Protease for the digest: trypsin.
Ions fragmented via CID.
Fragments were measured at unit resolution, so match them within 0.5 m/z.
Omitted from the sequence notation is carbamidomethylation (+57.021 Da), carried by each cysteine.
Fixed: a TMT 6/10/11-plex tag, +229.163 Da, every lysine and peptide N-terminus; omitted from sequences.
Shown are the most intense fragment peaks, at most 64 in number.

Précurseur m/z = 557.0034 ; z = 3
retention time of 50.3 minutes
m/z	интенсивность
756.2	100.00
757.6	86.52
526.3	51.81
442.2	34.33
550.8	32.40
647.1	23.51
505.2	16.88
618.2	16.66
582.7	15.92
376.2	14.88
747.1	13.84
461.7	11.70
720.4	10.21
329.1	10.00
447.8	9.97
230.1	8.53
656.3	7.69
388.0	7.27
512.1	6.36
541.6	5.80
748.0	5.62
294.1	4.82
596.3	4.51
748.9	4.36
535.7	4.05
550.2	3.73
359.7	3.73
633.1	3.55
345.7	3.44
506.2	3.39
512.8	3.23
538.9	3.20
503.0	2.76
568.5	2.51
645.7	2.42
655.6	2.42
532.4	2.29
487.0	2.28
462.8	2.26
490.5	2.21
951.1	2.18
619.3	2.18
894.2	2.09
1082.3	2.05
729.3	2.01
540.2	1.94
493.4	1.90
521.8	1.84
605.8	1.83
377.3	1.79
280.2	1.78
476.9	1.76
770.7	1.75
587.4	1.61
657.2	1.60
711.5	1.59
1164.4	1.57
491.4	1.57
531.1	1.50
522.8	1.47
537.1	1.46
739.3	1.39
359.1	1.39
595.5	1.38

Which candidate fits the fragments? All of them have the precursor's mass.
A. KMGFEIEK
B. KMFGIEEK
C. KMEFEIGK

A, that is, KMGFEIEK.

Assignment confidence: 99%
Fragment assignments: 376.2 = y1; 505.2 = y2; 618.2 = y3; 747.1 = y4; 894.2 = y5; 447.8 = y5^2; 1082.3 = y7; 541.6 = y7^2; 294.1 = b1^2; 359.7 = b2^2; 461.7 = b4^2; 526.3 = b5^2; 582.7 = b6^2; 647.1 = b7^2; 550.8 = precursor-18^3; 377.3 = y1 iso1; 506.2 = y2 iso1; 619.3 = y3 iso1; 748.0 = y4 iso1